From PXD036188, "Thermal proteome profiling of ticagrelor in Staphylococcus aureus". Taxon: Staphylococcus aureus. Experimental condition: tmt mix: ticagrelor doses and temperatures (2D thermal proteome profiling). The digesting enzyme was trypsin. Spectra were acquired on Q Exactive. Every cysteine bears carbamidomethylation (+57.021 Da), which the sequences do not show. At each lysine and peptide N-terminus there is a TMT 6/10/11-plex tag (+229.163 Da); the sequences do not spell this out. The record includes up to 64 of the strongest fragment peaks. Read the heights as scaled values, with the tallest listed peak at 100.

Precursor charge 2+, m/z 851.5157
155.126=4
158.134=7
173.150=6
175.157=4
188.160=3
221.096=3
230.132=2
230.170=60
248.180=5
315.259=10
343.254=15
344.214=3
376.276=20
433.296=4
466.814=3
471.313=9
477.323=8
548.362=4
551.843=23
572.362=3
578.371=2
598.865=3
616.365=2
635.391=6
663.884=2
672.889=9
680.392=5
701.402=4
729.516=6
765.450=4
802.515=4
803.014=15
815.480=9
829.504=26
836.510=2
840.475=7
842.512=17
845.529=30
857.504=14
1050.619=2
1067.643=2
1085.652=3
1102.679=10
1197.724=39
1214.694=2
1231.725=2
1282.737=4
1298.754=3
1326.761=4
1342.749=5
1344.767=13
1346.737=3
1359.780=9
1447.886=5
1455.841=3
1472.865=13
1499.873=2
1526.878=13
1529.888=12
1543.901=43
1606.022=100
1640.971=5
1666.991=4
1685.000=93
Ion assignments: {"376.276": "y1", "477.323": "y2", "548.362": "y3", "635.391": "y4", "845.529": "y6", "1102.679": "y8", "551.843": "y8++", "1231.725": "y9", "616.365": "y9++", "1359.780": "y10", "680.392": "y10++", "343.254": "b1", "471.313": "b2", "701.402": "b4", "857.504": "b5", "1067.643": "b7", "1326.761": "b10", "663.884": "b10++", "1085.652": "y8-NH3", "1214.694": "y9-NH3", "1342.749": "y10-NH3", "840.475": "b5-NH3", "1050.619": "b7-NH3", "315.259": "a1", "572.362": "a3", "829.504": "a5", "842.512": "precursor-H2O++", "230.170": "cleaved tag"}
Candidates: {"IQETRPLSATK": "very strong, 99%"}
Modified residues: only the fixed ones; Matched intensity: 40%; Bonds covered: 9 of 10; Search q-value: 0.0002; Source protein: Small ribosomal subunit protein uS17 (rpsQ, Q99S30); Protein's organism: Staphylococcus aureus; Residues whose order the peaks leave open: P6-L7